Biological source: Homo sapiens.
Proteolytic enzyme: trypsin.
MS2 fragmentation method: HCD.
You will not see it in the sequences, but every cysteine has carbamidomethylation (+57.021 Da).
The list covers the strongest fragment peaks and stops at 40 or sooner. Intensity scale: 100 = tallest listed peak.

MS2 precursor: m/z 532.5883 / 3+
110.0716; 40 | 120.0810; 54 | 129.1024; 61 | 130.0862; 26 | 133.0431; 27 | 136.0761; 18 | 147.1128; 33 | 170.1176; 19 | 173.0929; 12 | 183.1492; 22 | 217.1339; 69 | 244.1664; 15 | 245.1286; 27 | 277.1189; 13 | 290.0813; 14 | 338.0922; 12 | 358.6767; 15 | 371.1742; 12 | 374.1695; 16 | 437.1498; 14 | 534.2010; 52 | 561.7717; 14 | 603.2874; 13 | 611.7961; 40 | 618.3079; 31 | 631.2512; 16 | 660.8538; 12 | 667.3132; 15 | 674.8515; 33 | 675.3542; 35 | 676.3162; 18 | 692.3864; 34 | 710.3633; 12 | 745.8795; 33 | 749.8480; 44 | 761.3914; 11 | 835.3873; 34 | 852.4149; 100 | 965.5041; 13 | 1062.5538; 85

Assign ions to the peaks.
y1 = 147.1128, y5 = 692.3864, y6 = 852.4149, y7 = 965.5041, y8 = 1062.5538, y9^2+ = 611.7961, y10^2+ = 676.3162, y11^2+ = 749.8480, b2 = 245.1286, b3 = 374.1695, b4 = 534.2010, b5 = 631.2512, y1-H2O = 129.1024, y1-NH3 = 130.0862, y5-NH3 = 675.3542, y6-NH3 = 835.3873, y9-NH3^2+ = 603.2874, y10-H2O^2+ = 667.3132, a2 = 217.1339, internal FE = 277.1189, internal EC = 290.0813, internal CPI = 371.1742, internal FEC = 437.1498, F immonium = 120.0810, C(cam) immonium = 133.0431

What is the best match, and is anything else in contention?
PFECPICNQRFK
Posterior probability: 99%
Alternative assignments: none

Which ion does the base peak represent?
m/z 852.4149 is due to y6, that is, the last 6 residues (CNQRFK), charge 1+.

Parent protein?
Vascular endothelial zinc finger 1 (VEZF1, Q14119), residues 201 to 212.